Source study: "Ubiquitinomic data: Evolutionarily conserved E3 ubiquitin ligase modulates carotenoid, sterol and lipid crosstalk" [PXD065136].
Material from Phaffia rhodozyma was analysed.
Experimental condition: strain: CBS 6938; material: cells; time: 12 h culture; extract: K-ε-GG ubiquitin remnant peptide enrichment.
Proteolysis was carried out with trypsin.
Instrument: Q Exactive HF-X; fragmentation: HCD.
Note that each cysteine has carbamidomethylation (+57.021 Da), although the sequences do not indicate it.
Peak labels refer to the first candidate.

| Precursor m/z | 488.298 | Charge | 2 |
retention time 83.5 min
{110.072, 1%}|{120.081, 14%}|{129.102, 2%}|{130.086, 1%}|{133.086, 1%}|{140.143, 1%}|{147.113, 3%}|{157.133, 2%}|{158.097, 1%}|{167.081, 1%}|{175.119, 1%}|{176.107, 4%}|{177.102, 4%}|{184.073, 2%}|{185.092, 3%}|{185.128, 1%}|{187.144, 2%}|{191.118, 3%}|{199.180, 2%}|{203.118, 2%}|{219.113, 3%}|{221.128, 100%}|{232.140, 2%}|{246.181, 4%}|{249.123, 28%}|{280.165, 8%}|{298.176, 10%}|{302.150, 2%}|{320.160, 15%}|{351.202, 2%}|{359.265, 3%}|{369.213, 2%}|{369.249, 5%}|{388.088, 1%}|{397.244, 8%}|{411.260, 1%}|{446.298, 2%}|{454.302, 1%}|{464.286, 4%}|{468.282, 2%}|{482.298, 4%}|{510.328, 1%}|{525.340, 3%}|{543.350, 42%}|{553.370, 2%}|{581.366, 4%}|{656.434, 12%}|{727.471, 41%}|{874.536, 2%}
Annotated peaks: {"Imm-F": 120.081, "y1-H2O": 129.102, "y1-NH3": 130.086, "y1": 147.113, "internal AL-CO": 157.133, "internal PS-H2O": 167.081, "internal PS": 185.092, "internal AL": 185.128, "internal FA-CO": 191.118, "internal FA": 219.113, "a2": 221.128, "y2": 246.181, "b2": 249.123, "internal LPS-H2O": 280.165, "internal LPS": 298.176, "b3-H2O": 302.150, "b3": 320.160, "y3": 359.265, "internal ALPS": 369.213, "internal PSLV": 397.244, "internal LPSL": 411.260, "y4": 446.298, "y5-H2O": 525.340, "y5": 543.350, "y6": 656.434, "y7": 727.471, "y8": 874.536}
Interpretation: TFALPSLVK
Confidence: confident
Modifications: none
Molecular formula: C47H78N10O12
Monoisotopic mass: 974.5801 Da
Matched intensity: 87%
Bond coverage: 8 of 8
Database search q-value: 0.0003
Protein match: Uroporphyrinogen decarboxylase (A0A0F7ST90)
Location: 230-238
Observed mass: 974.581 Da
Residues whose order the peaks leave open: none